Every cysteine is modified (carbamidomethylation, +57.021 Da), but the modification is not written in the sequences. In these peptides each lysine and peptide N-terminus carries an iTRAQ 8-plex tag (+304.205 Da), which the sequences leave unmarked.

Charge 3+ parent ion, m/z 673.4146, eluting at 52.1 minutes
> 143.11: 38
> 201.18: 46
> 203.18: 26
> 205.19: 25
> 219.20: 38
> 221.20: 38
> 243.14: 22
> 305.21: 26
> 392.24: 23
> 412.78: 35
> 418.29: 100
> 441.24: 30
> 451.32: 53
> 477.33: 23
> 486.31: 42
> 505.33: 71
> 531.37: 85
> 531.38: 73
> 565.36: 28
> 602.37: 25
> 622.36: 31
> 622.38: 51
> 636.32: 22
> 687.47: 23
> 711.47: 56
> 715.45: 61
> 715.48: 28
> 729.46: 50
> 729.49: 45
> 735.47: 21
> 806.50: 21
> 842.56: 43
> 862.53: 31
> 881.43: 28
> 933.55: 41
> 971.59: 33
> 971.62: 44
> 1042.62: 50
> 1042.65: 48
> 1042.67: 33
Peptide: ILPTLEAVAALGNK (99%)
PTMs: only the fixed ones; Elemental formula: C78[13C]14H160N22[15N]2O25; Protein: DZF domain-containing protein (ILF2, A0ABI7WRK6); Residues: 128-141; Species: Felis catus; Precursor neutral mass: 2017.222 Da; Residues whose order the peaks leave open: P3-T4, V8-A9
Peak identities: 418.29 = b1 | 531.38 = b2 | 711.47 = b4-H2O | 451.32 = y1 | 622.38 = y3 | 1042.65 = b7 | 729.49 = b4 | 971.62 = b6 | 842.56 = b5 | 565.36 = y2 | 806.50 = y5 | 735.47 = y4

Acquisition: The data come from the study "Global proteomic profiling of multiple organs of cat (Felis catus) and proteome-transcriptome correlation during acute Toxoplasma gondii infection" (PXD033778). Sampled organism(s): Felis catus. Conditions of this sample: time: 7 days post-infection. Proteins were proteolysed with trypsin. For these measurements the instrument was TripleTOF 5600.